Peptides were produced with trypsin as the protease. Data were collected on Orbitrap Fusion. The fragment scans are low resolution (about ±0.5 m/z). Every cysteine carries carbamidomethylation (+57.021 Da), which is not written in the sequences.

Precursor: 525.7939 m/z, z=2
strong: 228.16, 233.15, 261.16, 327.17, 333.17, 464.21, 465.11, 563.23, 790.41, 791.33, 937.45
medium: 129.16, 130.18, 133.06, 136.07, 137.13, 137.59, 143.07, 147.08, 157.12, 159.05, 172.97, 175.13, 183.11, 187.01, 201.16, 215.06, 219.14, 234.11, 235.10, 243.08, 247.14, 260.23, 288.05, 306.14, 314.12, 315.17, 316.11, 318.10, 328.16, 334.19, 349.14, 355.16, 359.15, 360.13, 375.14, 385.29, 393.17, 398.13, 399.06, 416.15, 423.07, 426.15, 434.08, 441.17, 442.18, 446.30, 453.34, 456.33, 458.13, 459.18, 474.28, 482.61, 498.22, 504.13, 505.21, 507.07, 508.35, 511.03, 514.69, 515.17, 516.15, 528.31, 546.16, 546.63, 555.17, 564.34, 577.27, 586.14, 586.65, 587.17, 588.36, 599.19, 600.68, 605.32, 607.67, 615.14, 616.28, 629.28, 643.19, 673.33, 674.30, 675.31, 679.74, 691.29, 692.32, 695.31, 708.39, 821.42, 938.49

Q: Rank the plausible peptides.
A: IFVQVMWK [secure, 99%]

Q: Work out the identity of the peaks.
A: 233.15 -> a2; 464.21 -> y3; 790.41 -> y6; 333.17 -> y2; 261.16 -> b2; 563.23 -> y4; 937.45 -> y7; 791.33 -> y6+i; 159.05 -> immonium W; 691.29 -> y5; 564.34 -> y4+i; 674.30 -> y5-NH3; 315.17 -> y2-H2O; 692.32 -> y5+i; 938.49 -> y7+i; 446.30 -> y3-H2O; 675.31 -> y5-NH3+i; 243.08 -> b2-H2O; 129.16 -> y1-H2O; 147.08 -> y1

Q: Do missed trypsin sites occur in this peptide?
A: Count: 0.

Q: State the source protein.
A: DUF3067 domain-containing protein (Tery_1800, Q114L5), residues 29 to 36.